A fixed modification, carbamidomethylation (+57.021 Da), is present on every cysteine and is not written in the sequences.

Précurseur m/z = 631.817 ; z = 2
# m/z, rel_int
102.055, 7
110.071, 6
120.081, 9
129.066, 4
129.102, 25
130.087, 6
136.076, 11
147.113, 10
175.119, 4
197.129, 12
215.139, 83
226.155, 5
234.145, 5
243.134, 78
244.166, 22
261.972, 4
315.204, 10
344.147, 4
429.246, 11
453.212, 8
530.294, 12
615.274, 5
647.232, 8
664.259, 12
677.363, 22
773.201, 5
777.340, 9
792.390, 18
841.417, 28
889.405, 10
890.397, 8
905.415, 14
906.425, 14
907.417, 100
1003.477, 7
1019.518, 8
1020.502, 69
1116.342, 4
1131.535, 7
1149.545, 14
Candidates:
1) IEIN(+0.98)DFTNAPK (prob. 99%)
Mods: deamidation on N4
Molecular formula: C56H87N13O20
Share of listed intensity explained: 77%
Residues whose order the peaks leave open: none
Identified fragments: {"y1": 147.11, "y2": 244.17, "y3": 315.20, "y4": 429.25, "y5": 530.29, "y6": 677.36, "y7": 792.39, "y8": 907.42, "y9": 1020.50, "y10": 1149.55, "b2": 243.13, "y1-H2O": 129.10, "y1-NH3": 130.09, "y2-H2O": 226.16, "y8-H2O": 889.41, "y8-NH3": 890.40, "y9-NH3": 1003.48, "y10-H2O": 1131.54, "a2": 215.14, "int(IN(+0.98)D)": 344.15, "immonium E": 102.06, "immonium F": 120.08}

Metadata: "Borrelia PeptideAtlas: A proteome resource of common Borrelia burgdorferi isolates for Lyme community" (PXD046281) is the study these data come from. Derived from Borreliella burgdorferi. Sample details: run type: fraction series; strain: B31-5A4; extract: total proteome, high pH reversed-phase fractionation; fraction: fraction 9.